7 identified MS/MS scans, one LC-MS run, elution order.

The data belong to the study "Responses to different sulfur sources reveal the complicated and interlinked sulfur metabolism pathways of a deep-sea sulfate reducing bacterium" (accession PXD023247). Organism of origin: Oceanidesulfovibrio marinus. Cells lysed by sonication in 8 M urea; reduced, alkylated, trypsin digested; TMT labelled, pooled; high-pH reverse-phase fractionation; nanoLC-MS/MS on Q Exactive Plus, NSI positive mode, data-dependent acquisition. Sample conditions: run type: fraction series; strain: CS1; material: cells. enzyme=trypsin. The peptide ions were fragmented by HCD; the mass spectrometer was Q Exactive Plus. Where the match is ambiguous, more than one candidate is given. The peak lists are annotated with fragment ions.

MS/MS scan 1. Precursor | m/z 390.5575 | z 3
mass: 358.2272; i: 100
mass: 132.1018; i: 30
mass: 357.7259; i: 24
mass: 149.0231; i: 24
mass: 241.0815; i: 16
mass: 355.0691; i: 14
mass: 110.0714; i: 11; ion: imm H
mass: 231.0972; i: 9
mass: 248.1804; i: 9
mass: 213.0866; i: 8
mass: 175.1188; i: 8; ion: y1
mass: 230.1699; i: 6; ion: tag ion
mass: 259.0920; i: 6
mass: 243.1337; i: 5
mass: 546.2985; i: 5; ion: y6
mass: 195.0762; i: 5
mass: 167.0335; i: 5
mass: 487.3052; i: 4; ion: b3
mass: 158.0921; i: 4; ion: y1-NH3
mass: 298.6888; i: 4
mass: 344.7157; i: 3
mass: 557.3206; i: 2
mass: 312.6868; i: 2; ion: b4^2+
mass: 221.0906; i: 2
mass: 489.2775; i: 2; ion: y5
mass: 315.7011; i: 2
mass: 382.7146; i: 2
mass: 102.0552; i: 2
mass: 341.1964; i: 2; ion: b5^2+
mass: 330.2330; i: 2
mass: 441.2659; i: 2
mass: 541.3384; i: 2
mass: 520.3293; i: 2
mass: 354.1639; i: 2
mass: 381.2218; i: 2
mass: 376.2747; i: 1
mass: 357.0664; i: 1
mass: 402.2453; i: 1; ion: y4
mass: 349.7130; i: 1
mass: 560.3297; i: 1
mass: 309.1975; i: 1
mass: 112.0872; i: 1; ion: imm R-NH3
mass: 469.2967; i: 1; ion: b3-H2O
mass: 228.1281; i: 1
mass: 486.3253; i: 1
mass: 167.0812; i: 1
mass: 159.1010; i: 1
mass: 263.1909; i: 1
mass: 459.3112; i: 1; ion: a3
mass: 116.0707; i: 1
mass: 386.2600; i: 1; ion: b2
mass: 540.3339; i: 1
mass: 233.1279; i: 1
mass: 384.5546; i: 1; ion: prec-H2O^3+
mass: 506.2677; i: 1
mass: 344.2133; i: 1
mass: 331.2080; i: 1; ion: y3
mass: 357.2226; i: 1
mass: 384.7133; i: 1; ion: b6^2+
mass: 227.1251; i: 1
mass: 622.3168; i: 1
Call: (+229.16)-VGTHGSAVGR (highly likely, 90%)
Calculated monoisotopic mass: 1168.6516 Da; Precursor error: -0.8 ppm; Share of listed intensity explained: 15%; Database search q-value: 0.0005; Species: Oceanidesulfovibrio marinus

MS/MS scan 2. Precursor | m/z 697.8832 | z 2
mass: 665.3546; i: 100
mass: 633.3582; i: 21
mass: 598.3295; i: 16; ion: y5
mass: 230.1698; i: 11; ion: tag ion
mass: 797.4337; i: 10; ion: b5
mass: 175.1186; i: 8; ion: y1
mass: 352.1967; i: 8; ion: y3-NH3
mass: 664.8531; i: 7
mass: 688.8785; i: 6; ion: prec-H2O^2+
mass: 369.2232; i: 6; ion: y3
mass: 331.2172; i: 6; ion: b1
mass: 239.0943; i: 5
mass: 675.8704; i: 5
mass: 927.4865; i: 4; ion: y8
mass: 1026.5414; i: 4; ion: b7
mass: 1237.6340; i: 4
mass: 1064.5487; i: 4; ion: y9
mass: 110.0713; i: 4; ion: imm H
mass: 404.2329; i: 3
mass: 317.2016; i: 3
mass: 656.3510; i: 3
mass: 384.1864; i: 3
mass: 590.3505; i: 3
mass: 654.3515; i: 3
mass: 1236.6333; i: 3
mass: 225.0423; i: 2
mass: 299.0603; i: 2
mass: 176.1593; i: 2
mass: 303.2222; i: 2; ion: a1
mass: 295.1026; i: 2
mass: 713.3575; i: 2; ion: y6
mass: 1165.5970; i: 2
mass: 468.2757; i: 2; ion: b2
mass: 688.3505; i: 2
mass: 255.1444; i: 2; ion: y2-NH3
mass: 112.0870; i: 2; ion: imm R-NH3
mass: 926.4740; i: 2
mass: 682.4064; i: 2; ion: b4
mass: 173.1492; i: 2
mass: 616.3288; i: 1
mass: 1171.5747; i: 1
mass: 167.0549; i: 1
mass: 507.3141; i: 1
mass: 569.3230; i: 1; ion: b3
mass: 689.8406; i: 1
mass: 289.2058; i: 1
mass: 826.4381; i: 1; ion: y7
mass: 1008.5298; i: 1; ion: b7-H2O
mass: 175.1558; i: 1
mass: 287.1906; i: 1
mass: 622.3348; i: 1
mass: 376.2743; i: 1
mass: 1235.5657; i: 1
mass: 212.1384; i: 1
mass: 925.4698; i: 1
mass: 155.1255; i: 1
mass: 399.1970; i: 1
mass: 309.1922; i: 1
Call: (+229.16)-THTLDTQPPR (almost certain, 99%)
Calculated monoisotopic mass: 1393.7517 Da; Precursor error: +0.1 ppm; Share of listed intensity explained: 34%; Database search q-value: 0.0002

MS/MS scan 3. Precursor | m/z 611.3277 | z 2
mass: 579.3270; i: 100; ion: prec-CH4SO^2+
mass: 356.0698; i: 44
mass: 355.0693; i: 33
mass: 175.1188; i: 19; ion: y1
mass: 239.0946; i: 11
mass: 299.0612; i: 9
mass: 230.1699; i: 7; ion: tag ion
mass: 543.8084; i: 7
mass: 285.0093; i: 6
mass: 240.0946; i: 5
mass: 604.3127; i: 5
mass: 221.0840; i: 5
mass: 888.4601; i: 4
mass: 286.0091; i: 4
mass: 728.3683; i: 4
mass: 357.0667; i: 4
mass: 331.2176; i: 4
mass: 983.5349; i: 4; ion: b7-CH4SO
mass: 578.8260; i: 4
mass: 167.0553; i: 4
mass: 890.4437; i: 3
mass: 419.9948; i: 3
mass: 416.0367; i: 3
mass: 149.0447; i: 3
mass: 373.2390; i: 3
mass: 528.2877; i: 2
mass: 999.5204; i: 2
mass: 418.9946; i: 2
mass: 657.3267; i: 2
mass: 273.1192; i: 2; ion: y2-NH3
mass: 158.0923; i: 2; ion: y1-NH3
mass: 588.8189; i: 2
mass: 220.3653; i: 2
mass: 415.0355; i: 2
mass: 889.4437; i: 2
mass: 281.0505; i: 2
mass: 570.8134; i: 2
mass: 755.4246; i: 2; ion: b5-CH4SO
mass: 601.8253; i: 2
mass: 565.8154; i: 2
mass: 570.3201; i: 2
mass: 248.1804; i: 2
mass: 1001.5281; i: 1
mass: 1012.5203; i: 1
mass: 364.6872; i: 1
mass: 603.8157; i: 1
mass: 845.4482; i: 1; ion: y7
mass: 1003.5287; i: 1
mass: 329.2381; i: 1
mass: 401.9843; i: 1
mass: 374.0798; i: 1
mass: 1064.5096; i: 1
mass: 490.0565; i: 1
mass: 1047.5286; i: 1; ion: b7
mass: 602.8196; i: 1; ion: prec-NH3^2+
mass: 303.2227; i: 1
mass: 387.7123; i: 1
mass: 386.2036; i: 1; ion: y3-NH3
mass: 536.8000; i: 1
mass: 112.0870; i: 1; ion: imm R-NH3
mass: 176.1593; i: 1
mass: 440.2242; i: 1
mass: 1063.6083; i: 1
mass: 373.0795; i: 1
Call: (+229.16)-M(+15.99)NQSLLDR (highly likely, 90%)
Calculated monoisotopic mass: 1220.6386 Da; Precursor error: +1.8 ppm; Share of listed intensity explained: 40%; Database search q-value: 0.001; Species: Oceanidesulfovibrio marinus

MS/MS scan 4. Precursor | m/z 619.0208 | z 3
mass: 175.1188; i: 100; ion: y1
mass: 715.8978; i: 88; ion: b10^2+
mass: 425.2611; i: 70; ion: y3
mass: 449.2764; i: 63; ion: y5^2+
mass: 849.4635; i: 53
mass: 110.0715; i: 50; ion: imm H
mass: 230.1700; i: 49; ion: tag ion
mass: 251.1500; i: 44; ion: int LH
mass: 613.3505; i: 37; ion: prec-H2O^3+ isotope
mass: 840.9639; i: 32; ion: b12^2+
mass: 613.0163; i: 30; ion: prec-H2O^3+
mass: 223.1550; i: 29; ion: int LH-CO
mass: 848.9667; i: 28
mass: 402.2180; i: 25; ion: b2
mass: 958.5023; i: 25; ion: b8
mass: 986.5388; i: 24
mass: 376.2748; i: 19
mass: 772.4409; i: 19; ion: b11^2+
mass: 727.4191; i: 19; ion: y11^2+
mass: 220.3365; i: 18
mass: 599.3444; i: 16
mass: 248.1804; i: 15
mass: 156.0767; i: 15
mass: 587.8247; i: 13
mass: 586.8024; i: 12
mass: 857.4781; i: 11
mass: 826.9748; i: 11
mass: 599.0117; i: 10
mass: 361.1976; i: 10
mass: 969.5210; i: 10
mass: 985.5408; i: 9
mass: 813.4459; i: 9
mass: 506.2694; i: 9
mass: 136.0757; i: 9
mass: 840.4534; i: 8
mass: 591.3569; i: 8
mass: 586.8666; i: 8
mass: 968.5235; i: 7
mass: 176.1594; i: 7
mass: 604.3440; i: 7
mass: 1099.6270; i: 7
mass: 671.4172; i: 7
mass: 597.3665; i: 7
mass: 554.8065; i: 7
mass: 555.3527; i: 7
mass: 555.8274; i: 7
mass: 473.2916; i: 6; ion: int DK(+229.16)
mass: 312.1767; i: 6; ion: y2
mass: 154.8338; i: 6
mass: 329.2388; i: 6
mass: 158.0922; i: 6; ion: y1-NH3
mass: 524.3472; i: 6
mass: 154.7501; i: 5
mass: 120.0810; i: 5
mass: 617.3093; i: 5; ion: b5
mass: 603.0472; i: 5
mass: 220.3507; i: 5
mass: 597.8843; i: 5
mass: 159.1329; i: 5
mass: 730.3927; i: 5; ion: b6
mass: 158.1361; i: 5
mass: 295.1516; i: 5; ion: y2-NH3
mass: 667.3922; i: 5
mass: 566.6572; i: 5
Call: (+229.16)-GDGGTLLDK(+229.16)DLHR (almost certain, 99%)
Calculated monoisotopic mass: 1854.0365 Da; Precursor error: +2.2 ppm; Share of listed intensity explained: 61%; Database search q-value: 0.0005; Species: Oceanidesulfovibrio marinus

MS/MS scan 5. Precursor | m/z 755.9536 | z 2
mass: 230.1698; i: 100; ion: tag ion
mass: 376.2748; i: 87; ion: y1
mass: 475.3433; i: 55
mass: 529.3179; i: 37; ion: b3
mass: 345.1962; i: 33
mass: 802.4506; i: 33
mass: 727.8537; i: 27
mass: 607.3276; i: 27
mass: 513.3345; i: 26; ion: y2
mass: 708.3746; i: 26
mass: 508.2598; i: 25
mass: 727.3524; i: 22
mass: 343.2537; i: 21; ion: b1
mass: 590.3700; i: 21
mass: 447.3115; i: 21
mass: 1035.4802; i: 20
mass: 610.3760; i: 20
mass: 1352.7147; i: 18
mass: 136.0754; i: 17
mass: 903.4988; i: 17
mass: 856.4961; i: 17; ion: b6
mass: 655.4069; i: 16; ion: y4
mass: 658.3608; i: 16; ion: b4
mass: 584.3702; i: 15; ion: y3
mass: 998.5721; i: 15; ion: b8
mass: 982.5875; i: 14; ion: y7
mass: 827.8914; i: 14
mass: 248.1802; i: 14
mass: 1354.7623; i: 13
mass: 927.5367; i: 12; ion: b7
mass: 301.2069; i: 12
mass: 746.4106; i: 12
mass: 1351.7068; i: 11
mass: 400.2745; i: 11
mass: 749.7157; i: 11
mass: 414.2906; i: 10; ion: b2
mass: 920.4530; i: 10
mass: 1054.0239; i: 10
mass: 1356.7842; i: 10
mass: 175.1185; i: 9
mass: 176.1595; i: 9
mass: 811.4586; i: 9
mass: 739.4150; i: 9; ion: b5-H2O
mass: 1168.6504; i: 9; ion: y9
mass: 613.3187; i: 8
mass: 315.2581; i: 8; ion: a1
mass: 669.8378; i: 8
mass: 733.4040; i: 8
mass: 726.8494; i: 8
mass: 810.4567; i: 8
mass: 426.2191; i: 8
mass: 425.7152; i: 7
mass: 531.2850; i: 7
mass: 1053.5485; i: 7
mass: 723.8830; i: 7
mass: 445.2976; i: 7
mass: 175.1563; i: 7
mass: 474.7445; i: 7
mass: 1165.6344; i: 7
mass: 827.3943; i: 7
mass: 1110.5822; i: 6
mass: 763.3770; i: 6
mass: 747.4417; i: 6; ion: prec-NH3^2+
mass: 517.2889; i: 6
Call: (+229.16)-LADEVVAAHK(+229.16) (almost certain, 99%)
Calculated monoisotopic mass: 1509.8921 Da; Precursor error: +0.4 ppm; Share of listed intensity explained: 39%; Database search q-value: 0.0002; Species: Oceanidesulfovibrio marinus
Further peaks fit a co-eluting peptide: (+229.16)-DYVTPDDVK(+229.16), charge 2, m/z 755.41; its peaks: y2 475.34, b2 508.26, y3 590.37, b3 607.33, b4 708.37, y5 802.45, y6 903.50, b6 920.45, b7 1035.48, y8 1165.63

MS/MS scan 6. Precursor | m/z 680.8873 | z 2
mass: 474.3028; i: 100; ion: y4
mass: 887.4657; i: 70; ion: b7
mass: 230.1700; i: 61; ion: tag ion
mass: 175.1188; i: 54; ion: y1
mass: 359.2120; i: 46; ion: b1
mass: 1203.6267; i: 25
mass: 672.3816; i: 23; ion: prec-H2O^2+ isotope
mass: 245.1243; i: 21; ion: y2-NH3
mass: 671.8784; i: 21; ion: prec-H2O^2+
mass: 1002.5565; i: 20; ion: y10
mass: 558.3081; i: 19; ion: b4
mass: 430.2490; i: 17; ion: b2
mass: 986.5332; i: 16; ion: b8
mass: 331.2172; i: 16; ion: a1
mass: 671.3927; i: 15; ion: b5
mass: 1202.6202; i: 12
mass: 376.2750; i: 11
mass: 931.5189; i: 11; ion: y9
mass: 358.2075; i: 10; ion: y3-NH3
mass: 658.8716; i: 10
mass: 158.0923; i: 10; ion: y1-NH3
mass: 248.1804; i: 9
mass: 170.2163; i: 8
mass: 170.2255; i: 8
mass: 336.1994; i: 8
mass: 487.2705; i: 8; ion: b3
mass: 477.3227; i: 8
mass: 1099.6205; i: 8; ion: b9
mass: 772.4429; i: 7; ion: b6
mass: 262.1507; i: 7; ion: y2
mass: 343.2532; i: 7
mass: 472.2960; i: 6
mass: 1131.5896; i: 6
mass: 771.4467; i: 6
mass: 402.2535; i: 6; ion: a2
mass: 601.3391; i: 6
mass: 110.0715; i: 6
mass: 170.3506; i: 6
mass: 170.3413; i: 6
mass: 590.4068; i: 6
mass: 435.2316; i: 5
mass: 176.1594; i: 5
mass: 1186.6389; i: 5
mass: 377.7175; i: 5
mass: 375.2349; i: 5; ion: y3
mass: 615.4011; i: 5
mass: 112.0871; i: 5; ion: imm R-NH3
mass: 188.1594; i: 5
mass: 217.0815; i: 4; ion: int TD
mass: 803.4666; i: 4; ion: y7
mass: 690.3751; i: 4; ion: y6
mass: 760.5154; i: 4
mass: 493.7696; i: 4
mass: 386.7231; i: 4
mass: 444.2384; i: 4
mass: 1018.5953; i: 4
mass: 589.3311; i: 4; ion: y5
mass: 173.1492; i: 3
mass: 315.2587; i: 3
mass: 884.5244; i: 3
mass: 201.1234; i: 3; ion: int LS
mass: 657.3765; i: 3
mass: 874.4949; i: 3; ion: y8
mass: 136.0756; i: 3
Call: (+229.16)-EAGALTDVLSR (almost certain, 99%)
Calculated monoisotopic mass: 1359.7561 Da; Precursor error: +2.9 ppm; Share of listed intensity explained: 73%; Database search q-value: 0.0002; Species: Oceanidesulfovibrio marinus
Further peaks fit a co-eluting peptide: (+229.16)-LEEAVITK(+229.16), charge 2, m/z 680.93; its peaks: y1 376.28, b2 472.30, y2 477.32, y3 590.41, b3 601.34, y5 760.52, b5 771.45, b6 884.52, y7 1018.60

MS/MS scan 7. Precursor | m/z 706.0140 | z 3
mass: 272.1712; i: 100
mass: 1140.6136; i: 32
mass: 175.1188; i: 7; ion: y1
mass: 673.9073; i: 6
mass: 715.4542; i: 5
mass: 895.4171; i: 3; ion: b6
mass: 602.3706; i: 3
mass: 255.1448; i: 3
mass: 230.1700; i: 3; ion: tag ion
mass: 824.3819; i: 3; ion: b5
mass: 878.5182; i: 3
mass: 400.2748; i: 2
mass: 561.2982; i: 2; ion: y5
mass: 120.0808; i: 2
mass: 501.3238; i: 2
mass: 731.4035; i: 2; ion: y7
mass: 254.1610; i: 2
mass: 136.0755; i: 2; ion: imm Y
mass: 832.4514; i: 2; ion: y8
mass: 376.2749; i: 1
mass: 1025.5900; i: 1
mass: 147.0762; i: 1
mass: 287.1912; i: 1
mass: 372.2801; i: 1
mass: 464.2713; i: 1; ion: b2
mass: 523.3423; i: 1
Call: (+229.16)-AYMNDALEM(+15.99)TGLGDTIR (highly likely, 90%)
Calculated monoisotopic mass: 2115.0179 Da; Precursor error: +1.1 ppm; Share of listed intensity explained: 13%; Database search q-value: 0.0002; Species: Oceanidesulfovibrio marinus